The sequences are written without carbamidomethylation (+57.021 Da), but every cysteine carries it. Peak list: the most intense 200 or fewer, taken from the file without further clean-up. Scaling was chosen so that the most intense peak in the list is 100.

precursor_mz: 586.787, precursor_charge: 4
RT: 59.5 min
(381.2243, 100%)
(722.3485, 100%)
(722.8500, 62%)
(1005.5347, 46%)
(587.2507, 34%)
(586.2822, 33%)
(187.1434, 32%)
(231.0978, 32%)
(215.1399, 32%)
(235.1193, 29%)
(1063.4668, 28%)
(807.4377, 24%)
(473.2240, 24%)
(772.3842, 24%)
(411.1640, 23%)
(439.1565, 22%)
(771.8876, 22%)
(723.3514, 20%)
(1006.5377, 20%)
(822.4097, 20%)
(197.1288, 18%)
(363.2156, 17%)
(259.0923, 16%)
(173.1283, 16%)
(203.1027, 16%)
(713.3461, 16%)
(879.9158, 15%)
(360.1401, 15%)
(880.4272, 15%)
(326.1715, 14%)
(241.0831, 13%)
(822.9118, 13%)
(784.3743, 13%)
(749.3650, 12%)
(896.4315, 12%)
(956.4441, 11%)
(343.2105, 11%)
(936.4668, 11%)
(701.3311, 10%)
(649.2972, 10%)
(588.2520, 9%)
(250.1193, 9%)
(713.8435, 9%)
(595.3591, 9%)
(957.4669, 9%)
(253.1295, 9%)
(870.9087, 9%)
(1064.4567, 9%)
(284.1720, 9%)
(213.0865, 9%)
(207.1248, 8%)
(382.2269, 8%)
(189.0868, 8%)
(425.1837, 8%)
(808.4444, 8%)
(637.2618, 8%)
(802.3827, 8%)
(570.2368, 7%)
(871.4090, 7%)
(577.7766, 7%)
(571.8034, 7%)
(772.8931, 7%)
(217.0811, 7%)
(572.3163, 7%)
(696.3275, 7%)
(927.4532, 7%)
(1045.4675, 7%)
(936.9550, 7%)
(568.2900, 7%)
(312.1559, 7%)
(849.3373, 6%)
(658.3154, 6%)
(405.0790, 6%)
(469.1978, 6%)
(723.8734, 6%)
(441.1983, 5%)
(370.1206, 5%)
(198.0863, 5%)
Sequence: LTEELDTVGEDHPTPDTIPHK
ID confidence: 0.99
Modifications: none
Share of listed intensity explained: 71%
Cleavages seen: 12 of 20
Source protein: Alpha-endosulfine (RvY_09509-1, A0A1D1V9I9)
Stretches of unproven order: L1-T2, G9-D11, P13-T14, P15-D16, T17-I18, H20-K21
Assigned peaks: 381.2243 -> y3 | 722.3485 -> y13^2+ | 722.8500 -> y13^2+ M+1 | 1005.5347 -> y9 | 187.1434 -> a2 | 231.0978 -> int TE | 215.1399 -> b2 | 235.1193 -> int HP | 807.4377 -> y7 | 473.2240 -> b4 | 772.3842 -> y14^2+ M+1 | 439.1565 -> int GEDH | 771.8876 -> y14^2+ | 723.3514 -> y13^2+ M+2 | 1006.5377 -> y9 M+1 | 822.4097 -> y15^2+ | 197.1288 -> b2-H2O | 363.2156 -> y3-H2O | 259.0923 -> int EE | 203.1027 -> int TE-CO | 713.3461 -> y13-H2O^2+ | 879.9158 -> y16^2+ | 360.1401 -> int TEE | 326.1715 -> b3-H2O | 241.0831 -> int EE-H2O | 822.9118 -> y15^2+ M+1 | 784.3743 -> b7-H2O | 936.4668 -> y17^2+ | 701.3311 -> b6 | 713.8435 -> y13-H2O^2+ M+1 | 595.3591 -> y5 | 870.9087 -> y16-H2O^2+ | 284.1720 -> y2 | 213.0865 -> int PD | 207.1248 -> int HP-CO | 382.2269 -> y3 M+1 | 189.0868 -> int DT-CO | 808.4444 -> y7 M+1 | 802.3827 -> b7 | 871.4090 -> y16-H2O^2+ M+1 | 571.8034 -> y10^2+ | 217.0811 -> int DT | 927.4532 -> y17-H2O^2+ | 568.2900 -> b5-H2O

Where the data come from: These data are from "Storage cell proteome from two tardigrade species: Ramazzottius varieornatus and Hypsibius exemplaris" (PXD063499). Organisms in this study: Ramazzottius varieornatus and Hypsibius exemplaris. The sample: material: storage cells; treatment: starved 48 h. enzyme=trypsin. How were the spectra acquired? On Orbitrap Exploris 480, using HCD.